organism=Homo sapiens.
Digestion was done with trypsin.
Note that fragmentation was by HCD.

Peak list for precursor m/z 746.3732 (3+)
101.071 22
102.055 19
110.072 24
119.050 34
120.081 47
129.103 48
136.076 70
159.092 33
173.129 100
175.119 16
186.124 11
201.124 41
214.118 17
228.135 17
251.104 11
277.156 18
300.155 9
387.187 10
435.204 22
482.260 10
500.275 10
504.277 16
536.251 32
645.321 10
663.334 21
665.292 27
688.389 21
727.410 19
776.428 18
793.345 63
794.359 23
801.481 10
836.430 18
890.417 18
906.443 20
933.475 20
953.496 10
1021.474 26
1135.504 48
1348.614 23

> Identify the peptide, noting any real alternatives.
{"SLGELYILNVNDIQETC[Carbamidomethyl]QK": "99%"}

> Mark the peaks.
a2 at 173.13 | immonium Y at 136.08 | y6 at 793.35 | y9 at 1135.50 | y1-H2O at 129.10 | b2 at 201.12 | y4 at 536.25 | y5 at 665.29 | y8 at 1021.47 | y11 at 1348.61 | y3 at 435.20 | immonium Q at 101.07 | b6 at 663.33 | y7 at 906.44 | immonium E at 102.06 | int. LY at 277.16 | b7 at 776.43 | int. NV at 214.12 | int. LN at 228.14 | int. NV-CO at 186.12 | b4 at 387.19 | b5-H2O at 482.26 | b6-H2O at 645.32 | b5 at 500.28 | int. LGE at 300.16

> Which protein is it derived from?
GATOR2 complex protein WDR59 (WDR59, Q6PJI9), residues 661 to 679.

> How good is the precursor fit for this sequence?
The mass error is -3.0 ppm, as the calculated m/z is 746.3755.